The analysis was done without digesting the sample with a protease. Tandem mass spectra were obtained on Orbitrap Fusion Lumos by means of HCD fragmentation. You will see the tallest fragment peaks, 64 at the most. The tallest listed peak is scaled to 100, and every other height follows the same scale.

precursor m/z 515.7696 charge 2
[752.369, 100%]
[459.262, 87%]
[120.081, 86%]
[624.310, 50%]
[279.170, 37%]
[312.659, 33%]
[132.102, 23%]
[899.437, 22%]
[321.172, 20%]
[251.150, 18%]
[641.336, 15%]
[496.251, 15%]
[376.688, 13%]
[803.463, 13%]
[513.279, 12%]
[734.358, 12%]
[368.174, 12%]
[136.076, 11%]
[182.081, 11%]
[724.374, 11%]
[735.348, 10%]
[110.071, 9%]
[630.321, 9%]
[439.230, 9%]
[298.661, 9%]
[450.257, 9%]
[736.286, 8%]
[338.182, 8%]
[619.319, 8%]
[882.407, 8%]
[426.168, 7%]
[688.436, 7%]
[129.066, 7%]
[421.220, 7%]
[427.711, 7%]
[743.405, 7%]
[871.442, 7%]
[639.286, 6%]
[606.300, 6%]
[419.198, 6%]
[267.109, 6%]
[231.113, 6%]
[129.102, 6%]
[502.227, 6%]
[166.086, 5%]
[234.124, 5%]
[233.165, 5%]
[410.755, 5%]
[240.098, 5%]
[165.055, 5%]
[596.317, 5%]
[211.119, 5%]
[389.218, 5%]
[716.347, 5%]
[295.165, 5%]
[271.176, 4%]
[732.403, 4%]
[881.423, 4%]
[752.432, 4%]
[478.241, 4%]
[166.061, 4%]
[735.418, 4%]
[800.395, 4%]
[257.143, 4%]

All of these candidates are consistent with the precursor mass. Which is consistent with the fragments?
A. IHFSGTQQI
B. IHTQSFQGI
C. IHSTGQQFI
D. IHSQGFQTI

C
b and y ions matched to peaks: 3 for A, 3 for B, 11 for C and 4 for D.

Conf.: 0.99
Peaks accounted for: 110.071 -> imm H, 120.081 -> imm F, 132.102 -> y1, 251.150 -> b2, 279.170 -> y2, 312.659 -> b6^2+, 338.182 -> b3, 368.174 -> b7-NH3^2+, 376.688 -> b7^2+, 389.218 -> y3-H2O, 421.220 -> b4-H2O, 439.230 -> b4, 478.241 -> b5-H2O, 496.251 -> b5, 596.317 -> a6, 606.300 -> b6-H2O, 624.310 -> b6, 724.374 -> a7, 734.358 -> b7-H2O, 735.348 -> b7-NH3, 752.369 -> b7, 871.442 -> a8, 881.423 -> b8-H2O, 882.407 -> b8-NH3, 899.437 -> b8
Probably mixed in: ARDSTVLRL (2+, m/z 515.80): 630.321 -> b6, 688.436 -> y6, 743.405 -> b7, 803.463 -> y7